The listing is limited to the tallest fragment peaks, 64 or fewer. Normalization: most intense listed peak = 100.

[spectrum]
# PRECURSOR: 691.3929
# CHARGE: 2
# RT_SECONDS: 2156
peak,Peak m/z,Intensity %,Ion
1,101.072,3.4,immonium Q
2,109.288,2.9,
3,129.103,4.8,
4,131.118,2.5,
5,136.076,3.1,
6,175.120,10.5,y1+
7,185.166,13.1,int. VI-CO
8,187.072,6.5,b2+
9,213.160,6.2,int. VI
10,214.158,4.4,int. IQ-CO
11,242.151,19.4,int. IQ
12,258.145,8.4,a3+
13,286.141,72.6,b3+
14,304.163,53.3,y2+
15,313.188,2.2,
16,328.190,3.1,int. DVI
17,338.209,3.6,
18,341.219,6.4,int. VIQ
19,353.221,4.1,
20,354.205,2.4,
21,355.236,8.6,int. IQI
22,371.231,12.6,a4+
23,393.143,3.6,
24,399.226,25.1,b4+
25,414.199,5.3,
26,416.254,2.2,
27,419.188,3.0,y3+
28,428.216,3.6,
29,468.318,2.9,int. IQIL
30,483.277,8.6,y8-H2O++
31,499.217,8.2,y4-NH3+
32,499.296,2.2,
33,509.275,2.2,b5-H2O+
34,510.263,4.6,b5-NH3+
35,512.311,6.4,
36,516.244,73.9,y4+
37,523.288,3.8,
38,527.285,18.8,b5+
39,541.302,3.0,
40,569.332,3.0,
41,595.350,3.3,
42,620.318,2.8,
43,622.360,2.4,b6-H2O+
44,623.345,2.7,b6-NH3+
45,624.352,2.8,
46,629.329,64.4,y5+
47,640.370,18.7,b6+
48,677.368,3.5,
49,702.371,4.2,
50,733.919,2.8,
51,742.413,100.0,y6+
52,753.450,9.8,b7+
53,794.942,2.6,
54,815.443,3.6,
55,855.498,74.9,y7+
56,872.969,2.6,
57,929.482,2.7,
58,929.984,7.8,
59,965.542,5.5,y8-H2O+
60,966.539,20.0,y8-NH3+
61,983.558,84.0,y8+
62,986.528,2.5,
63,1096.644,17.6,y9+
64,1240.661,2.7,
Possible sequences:
- ADVIQILLPDER [99%]
Theoretical neutral mass: 1380.7613 Da; Share of listed intensity explained: 88%; Bonds covered: 10 of 11; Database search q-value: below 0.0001; From protein: Ketol-acid reductoisomerase (NADP(+)) (ilvC, A0A8S0XBV1); Position in protein: 74-85; Protein's organism: Acididesulfobacillus acetoxydans; Residues whose order the peaks leave open: A1-D2

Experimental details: The sample originates from Acididesulfobacillus acetoxydans. Recorded for this sample: strain: DSM 29876; material: cells; medium: anoxic basal medium with glycerol and yeast extract; time: mid-exponential phase; treatment: sulfate as electron acceptor (20 mM sulfate). Protein cleavage by trypsin. Fragmentation by HCD; spectra measured on Orbitrap Exploris 480.